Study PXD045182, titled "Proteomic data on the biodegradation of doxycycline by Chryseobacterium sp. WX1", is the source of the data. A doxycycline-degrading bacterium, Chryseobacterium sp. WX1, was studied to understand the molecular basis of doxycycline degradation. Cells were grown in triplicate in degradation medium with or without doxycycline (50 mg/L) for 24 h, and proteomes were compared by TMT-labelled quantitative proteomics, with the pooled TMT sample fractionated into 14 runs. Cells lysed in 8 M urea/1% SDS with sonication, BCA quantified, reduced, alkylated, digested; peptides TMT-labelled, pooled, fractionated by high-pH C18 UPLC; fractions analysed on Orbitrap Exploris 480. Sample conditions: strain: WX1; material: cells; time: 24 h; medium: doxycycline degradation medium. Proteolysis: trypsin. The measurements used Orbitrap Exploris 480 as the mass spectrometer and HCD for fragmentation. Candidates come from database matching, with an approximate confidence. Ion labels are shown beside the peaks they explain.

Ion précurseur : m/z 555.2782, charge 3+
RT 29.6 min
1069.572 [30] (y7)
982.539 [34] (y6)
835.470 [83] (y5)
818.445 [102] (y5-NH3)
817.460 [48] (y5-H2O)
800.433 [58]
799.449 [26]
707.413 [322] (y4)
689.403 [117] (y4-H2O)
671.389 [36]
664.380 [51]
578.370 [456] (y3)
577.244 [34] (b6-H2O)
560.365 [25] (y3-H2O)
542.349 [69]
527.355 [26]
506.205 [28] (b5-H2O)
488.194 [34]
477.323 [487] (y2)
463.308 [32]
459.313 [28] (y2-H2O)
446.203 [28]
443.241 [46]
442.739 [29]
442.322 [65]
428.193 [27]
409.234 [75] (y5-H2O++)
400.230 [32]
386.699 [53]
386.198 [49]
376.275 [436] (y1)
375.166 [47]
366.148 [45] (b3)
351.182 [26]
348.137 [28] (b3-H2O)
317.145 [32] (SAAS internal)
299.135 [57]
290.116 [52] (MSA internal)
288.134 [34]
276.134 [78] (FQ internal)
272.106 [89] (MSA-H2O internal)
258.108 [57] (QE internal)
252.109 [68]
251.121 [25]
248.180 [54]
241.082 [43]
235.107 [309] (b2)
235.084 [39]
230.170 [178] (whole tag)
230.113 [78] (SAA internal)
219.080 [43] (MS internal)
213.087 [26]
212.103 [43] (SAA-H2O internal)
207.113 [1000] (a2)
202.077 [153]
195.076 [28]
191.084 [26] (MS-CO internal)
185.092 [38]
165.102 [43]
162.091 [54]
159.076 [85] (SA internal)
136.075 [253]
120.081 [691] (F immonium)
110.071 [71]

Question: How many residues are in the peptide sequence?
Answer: 13 residues.

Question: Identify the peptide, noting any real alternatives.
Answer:
* SFMSAASFQETTK(tmt): 0.99